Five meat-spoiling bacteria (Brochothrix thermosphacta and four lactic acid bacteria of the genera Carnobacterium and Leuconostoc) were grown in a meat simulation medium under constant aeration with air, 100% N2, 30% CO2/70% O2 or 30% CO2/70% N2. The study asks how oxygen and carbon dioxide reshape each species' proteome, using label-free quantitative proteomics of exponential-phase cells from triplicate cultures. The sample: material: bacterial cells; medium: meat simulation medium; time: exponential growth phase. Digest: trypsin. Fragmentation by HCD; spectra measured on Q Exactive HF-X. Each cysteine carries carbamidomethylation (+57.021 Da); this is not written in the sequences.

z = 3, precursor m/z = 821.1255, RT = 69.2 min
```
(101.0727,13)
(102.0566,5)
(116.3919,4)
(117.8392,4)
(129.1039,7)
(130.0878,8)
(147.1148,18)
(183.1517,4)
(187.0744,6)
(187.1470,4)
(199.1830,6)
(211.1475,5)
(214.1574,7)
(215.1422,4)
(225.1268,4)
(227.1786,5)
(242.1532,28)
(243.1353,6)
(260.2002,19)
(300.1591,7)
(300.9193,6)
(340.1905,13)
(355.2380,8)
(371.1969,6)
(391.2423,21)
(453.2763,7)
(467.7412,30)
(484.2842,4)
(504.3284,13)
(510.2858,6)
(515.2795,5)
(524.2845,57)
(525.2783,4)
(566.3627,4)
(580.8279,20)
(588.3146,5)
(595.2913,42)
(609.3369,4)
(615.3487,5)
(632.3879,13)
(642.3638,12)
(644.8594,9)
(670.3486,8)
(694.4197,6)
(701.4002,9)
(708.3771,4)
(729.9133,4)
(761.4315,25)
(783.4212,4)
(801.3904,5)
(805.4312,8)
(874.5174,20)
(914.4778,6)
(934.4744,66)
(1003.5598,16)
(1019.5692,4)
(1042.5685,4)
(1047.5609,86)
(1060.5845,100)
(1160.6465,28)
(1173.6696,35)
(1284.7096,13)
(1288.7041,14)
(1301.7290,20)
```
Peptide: GTDHLAPLELIQLGEIEQLMLK, probability 99%
Mods: none | Formula: C110H185N27O34S | Share of listed intensity explained: 93% | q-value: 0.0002 | Observed mass: 2460.355 Da | Order taken from the database: G1-A6, P7-L8
Fragment matches:
101.07: imm. Q
102.06: imm. E
129.10: y1-H2O
130.09: y1-NH3
147.11: y1
183.15: internal PL-CO
187.07: internal GE
199.18: internal LI-CO
211.15: internal PL
214.16: internal IQ-CO
215.14: internal LE-CO
225.13: internal LE-H2O
227.18: internal LI
242.15: internal IQ
243.14: internal LE
260.20: y2
300.16: internal LGE
340.19: internal PLE
355.24: internal LIQ
371.20: internal IEQ
391.24: y3
453.28: internal PLEL
467.74: b9++
484.28: internal ELIQ
504.33: y4
515.28: b10-H2O++
524.28: b10++
566.36: internal PLELI
580.83: b11++
595.29: b6
632.39: y5
642.36: y11-H2O++
644.86: b12++
694.42: internal PLELIQ
701.40: b13++
729.91: b14++
761.43: y6
805.43: b8
874.52: y7
934.47: b9
1003.56: y8
1019.57: a10
1042.57: y9-H2O
1047.56: b10
1060.58: y9
1160.65: b11
1173.67: y10
1284.71: y11-NH3
1288.70: b12
1301.73: y11